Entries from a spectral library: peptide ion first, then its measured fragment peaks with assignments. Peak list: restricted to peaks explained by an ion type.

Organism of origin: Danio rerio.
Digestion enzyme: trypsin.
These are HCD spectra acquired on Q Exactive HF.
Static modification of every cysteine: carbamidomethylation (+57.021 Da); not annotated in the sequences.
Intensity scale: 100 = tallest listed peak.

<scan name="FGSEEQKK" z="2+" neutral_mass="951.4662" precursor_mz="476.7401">
<productMz>120.081 129.103 130.087 147.113 177.103 205.098 257.162 258.143 275.208 292.130 365.693 374.698 394.205 403.208 467.738 514.299 532.310 661.353 731.362 748.384 787.399 788.379 805.407</productMz>
<height>100.0 57.4 16.2 34.5 12.3 19.6 3.9 3.2 6.6 4.3 3.0 12.7 4.5 20.3 13.5 3.3 6.6 11.1 3.0 23.7 7.4 3.8 47.1</height>
<ion>"imm F" "y1-18" "y1-17" "y1" "a2" "b2" "int(QK)" "y4-17^2" "y2" "b3" "y6-18^2" "y6^2" "y7-18^2" "y7^2" "parent-18^2" "y4-18" "y4" "y5" "y6-17" "y6" "y7-18" "y7-17" "y7"</ion>
</scan>
Confidence: almost certain

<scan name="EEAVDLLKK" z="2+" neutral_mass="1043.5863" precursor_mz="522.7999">
<productMz>129.103 130.087 143.118 147.113 171.113 201.088 201.124 215.105 229.118 231.098 241.082 242.187 257.200 259.093 275.208 286.140 312.120 330.131 342.205 358.240 388.292 393.759 399.226 411.188 441.275 449.274 458.282 501.377 513.796 526.216 598.398 616.404 639.298 715.474 786.510 898.499 915.559</productMz>
<height>52.7 18.3 26.1 34.5 15.7 2.2 4.7 2.5 8.6 40.6 35.1 17.7 5.7 26.1 35.8 13.5 28.3 10.3 5.9 7.8 20.1 21.7 13.3 12.2 3.2 9.4 3.2 30.3 80.3 23.9 5.4 100.0 7.5 41.7 74.9 2.9 6.7</height>
<ion>"y1-18" "y1-17" "int(AV-28)" "y1" "int(AV)" "int(EA)" "int(DL-28)" "int(VD)" "int(DL)" "a2" "b2-18" "int(LK)" "y2-18" "b2" "y2" "int(AVD)" "b3-18" "b3" "int(DLL)" "y6^2" "y3" "y7^2" "int(AVDL)" "b4-18" "int(VDLL)" "y8-18^2" "y8^2" "y4" "parent-18^2" "b5-18" "y5-18" "y5" "b6-18" "y6" "y7" "b8" "y8"</ion>
</scan>
Confidence: almost certain

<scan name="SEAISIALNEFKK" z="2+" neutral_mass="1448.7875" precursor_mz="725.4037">
<productMz>120.081 129.103 130.087 147.113 189.088 217.083 254.150 270.107 272.160 275.211 288.120 373.206 401.203 422.275 470.226 488.235 551.325 665.363 778.449 849.490 962.565 1049.600 1162.689 1233.715</productMz>
<height>26.4 19.3 6.5 17.8 18.7 60.1 8.4 6.5 9.5 6.0 100.0 10.3 9.4 6.0 15.3 10.5 9.1 13.0 17.0 45.4 22.5 75.5 9.9 8.3</height>
<ion>"imm F" "y1-18" "y1-17" "y1" "a2" "b2" "int(AIS-18)" "b3-18" "int(AIS)" "y2" "b3" "a4" "b4" "y3" "b5-18" "b5" "y4" "y5" "y6" "y7" "y8" "y9" "y10" "y11"</ion>
</scan>
Confidence: almost certain

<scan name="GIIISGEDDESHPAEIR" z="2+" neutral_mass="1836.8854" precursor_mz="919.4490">
<productMz>143.119 171.112 175.120 284.197 288.205 371.232 585.338 721.317 777.852 809.426 938.475 1053.508 1168.528 1354.579 1441.620</productMz>
<height>13.3 14.9 32.4 70.3 24.1 16.5 84.6 25.5 42.8 21.0 26.2 16.6 26.7 45.9 100.0</height>
<ion>"a2" "b2" "y1" "b3" "y2" "int(IISG)" "y5" "y13^2" "y14^2" "y7" "y8" "y9" "y10" "y12" "y13"</ion>
</scan>
Confidence: almost certain